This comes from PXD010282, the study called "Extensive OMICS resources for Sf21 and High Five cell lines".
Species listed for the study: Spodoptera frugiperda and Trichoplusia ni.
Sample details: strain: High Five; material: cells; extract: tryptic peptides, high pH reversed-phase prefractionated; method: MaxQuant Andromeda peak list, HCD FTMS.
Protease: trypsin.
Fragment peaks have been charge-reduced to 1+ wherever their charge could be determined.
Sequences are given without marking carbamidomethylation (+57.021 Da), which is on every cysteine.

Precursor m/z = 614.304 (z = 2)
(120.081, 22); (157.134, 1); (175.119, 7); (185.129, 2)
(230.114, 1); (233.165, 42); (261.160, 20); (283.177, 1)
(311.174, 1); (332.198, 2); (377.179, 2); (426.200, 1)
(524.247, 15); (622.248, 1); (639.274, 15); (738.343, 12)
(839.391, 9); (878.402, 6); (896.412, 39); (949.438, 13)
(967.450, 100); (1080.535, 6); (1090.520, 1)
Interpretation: FLAGTVDFSDR [near certain, 99%]
Modifications: none; Matched intensity: 99%; Bonds covered: 9 of 10; Protein: Dynactin subunit 2 isoform X1 (LOC113502115, A0A7E5WGN2); Residues: 60-70; Protein's organism: Trichoplusia ni; Precursor neutral mass: 1226.593 Da; Order not shown by the fragments: S9-D10
Peaks accounted for: imm. F at 120.081; LA-CO internal at 157.134; y1 at 175.119; LA internal at 185.129; AGT internal at 230.114; a2 at 233.165; b2 at 261.160; b3 at 332.198; y3 at 377.179; y4 at 524.247; y5-NH3 at 622.248; y5 at 639.274; y6 at 738.343; y7 at 839.391; y8-H2O at 878.402; y8 at 896.412; y9-H2O at 949.438; y9 at 967.450; y10 at 1080.535